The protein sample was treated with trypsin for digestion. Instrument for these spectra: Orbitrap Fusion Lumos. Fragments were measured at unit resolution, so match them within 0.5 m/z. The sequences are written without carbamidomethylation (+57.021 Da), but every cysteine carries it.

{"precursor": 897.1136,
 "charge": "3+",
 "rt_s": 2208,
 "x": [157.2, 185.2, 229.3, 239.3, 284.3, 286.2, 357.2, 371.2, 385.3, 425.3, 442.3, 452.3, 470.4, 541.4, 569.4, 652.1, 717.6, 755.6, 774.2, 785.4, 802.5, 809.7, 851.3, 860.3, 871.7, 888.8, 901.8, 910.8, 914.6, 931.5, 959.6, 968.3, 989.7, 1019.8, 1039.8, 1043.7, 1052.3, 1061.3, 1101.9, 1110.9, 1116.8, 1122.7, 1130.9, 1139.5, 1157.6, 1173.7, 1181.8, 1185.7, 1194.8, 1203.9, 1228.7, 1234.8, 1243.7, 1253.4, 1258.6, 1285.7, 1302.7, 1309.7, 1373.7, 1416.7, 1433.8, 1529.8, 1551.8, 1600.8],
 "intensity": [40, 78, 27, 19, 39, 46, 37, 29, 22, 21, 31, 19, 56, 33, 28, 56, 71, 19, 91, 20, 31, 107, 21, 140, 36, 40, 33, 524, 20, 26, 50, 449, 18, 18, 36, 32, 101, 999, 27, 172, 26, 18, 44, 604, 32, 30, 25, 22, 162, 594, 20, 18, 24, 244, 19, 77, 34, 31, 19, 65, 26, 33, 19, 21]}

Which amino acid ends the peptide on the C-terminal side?
Arginine, written R.

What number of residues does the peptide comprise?
A total of 25 residues.

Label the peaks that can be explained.
802.5 -> y7, 931.5 -> y8, 1302.7 -> y12, 652.1 -> y12^2+, 1433.8 -> y13, 717.6 -> y13^2+, 774.2 -> y14^2+, 809.7 -> y15^2+, 860.3 -> y16^2+, 910.8 -> y17^2+, 968.3 -> y18^2+, 1061.3 -> y19^2+, 1110.9 -> y20^2+, 1139.5 -> y21^2+, 1203.9 -> y22^2+, 1253.4 -> y23^2+, 1309.7 -> y24^2+, 185.2 -> b2, 284.3 -> b3, 470.4 -> b5, 569.4 -> b6, 785.4 -> y7-NH3, 1043.7 -> y9-NH3, 1157.6 -> y10-NH3, 1285.7 -> y12-NH3, 1529.8 -> y14-NH3, 1052.3 -> y19-H2O^2+, 1194.8 -> y22-H2O^2+, 385.3 -> a4, 442.3 -> a5, 541.4 -> a6

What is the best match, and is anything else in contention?
ALVEGVWDTTALMGANEEAVRETAR
Confidence: confident